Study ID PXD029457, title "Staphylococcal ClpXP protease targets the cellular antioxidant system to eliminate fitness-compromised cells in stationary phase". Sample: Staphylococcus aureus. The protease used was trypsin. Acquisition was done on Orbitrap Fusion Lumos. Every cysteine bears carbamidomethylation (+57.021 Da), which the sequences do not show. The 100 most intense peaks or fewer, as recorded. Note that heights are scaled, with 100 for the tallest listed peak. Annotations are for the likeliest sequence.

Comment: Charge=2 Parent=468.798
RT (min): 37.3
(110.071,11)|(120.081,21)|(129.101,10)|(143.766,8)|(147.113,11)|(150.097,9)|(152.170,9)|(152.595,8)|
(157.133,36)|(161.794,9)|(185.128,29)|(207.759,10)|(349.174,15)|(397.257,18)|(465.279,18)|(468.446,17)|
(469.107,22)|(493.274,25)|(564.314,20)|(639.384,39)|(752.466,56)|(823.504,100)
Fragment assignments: 147.113 = y1, 397.257 = y3, 639.384 = y5, 752.466 = y6, 823.504 = y7, 185.128 = b2, 129.101 = y1-H2O, 157.133 = a2, 493.274 = internal IELH, 110.071 = immonium H
Sequences that fit:
1. IAIELHLK (confidence 99%)
Modifications: none
Calculated mass: 935.5804 Da
Cleavages seen: 5 of 7
Stretches of unproven order: E4-L5, H6-L7